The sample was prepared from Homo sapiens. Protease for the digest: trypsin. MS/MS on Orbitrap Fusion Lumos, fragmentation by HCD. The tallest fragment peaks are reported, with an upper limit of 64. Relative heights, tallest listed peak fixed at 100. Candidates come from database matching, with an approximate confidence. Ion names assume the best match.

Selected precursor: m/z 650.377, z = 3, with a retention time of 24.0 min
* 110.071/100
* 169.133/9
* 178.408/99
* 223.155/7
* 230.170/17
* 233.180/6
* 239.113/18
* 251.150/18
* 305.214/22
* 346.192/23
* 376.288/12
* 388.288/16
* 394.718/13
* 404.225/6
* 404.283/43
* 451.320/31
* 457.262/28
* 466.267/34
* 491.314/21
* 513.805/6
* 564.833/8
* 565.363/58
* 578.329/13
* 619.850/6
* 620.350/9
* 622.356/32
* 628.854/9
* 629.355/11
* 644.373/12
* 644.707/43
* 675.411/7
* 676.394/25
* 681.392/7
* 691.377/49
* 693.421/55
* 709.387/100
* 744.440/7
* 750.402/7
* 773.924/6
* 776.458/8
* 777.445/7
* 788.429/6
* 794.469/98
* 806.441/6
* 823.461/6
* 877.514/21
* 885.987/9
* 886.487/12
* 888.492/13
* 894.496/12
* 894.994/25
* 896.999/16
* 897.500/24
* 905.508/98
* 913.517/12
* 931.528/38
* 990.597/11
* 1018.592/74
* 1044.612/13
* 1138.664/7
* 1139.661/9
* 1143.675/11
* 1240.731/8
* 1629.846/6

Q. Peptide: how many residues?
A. The peptide has 12 residues.

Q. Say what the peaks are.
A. 451.320: y1, 565.363: y2, 693.421: y3, 794.469: y4, 931.528: y5, 466.267: y5++, 1044.612: y6, 1143.675: y7, 1240.731: y8, 404.283: b1, 491.314: b2, 622.356: b3, 709.387: b4, 806.441: b5, 905.508: b6, 1018.592: b7, 578.329: b8++, 628.854: b9++, 675.411: y3-H2O, 676.394: y3-NH3, 776.458: y4-H2O, 777.445: y4-NH3, 913.517: y5-H2O, 457.262: y5-H2O++, 513.805: y6-H2O++, 691.377: b4-H2O, 788.429: b5-H2O, 619.850: b9-H2O++, 376.288: a1, 681.392: a4, 877.514: a6, 990.597: a7, 644.373: precursor-H2O+++, 644.707: precursor-NH3+++, 223.155: int. LH-CO, 239.113: int. HT, 251.150: int. LH, 110.071: immonium H, 305.214: cleaved tag, 620.350: b9-H2O++ M+1, 629.355: b9++ M+1

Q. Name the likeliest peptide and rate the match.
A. [TMTpro]-VSMSPVLHTQNK[TMTpro], 99%